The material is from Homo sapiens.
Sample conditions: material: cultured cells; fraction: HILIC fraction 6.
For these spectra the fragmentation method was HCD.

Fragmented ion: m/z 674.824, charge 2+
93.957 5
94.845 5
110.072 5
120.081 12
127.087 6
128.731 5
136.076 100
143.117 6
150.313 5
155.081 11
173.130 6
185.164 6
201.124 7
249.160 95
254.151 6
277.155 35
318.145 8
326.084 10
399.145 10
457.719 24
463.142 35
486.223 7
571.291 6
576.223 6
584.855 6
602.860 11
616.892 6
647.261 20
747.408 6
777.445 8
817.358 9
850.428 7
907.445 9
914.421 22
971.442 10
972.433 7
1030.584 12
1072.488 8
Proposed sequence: LYTGPGLAIHC[Carbamidomethyl]M[Oxidation]
Probability: 0.99
Could also be: none in contention
Chemical formula: C59H93N15O17S2
Protein match: BUB3-interacting and GLEBS motif-containing protein ZNF207 (ZNF207, O43670)
Residues: 44-55
Species: Homo sapiens
Assigned peaks:
93.957 5 unassigned
94.845 5 unassigned
110.072 5 imm H
120.081 12 unassigned
127.087 6 internal GP-CO
128.731 5 unassigned
136.076 100 imm Y
143.117 6 unassigned
150.313 5 unassigned
155.081 11 internal GP
173.130 6 unassigned
185.164 6 unassigned
201.124 7 unassigned
249.160 95 a2
254.151 6 unassigned
277.155 35 b2
318.145 8 unassigned
326.084 10 y2
399.145 10 y3-CH4SO
457.719 24 y8++
463.142 35 y3
486.223 7 y9++
571.291 6 b6-H2O
576.223 6 y4
584.855 6 unassigned
602.860 11 unassigned
616.892 6 unassigned
647.261 20 y5
747.408 6 unassigned
777.445 8 unassigned
817.358 9 y7
850.428 7 unassigned
907.445 9 y9-CH4SO
914.421 22 y8
971.442 10 y9
972.433 7 unassigned
1030.584 12 unassigned
1072.488 8 y10